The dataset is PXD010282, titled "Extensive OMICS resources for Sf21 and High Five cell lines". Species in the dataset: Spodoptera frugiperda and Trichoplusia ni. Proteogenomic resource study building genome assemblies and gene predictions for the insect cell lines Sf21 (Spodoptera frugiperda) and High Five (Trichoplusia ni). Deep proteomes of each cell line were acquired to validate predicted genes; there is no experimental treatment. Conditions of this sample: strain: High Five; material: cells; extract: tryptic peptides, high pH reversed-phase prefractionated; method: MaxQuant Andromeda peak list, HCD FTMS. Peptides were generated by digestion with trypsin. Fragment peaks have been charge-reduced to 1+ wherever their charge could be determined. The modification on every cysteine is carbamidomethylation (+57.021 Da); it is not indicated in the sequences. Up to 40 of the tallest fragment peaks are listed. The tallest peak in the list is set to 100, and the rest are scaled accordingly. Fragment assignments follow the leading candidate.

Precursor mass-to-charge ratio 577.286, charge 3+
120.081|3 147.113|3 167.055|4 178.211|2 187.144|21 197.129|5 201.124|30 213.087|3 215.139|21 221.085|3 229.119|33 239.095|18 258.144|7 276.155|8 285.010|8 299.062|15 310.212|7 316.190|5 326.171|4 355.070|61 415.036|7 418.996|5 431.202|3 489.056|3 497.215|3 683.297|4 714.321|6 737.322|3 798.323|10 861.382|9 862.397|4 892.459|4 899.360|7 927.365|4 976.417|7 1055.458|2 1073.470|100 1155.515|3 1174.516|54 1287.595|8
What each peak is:
y1 +K 147.113
y2 +E 276.155
y5 +HWD 714.321
y6 +F 861.382
y6++ 431.202
y7 +D 976.417
y8 +P 1073.470
y9 +T 1174.516
y10 +I 1287.595
b2 +VE 229.119
y2-H2O 258.144
y8-H2O 1055.458
a2 201.124
int. LT-CO 187.144
int. LT-H2O 197.129
int. PD 213.087
int. LT 215.139
int. PDFH 497.215
int. PDFHW 683.297
int. PDFHWD 798.323
immonium F 120.081
Best hit: VELTITPDFHWDEK
ID confidence: very high
Modifications: none | Elemental formula: C80H116N18O25 | Calculated mass: 1728.8359 Da | Matched intensity: 67% | Bonds covered: 9 of 13 | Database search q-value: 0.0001 | Measured neutral mass: 1728.836 Da | Order not fixed by the main ion series: V1-E2, L3-T4, H10-D12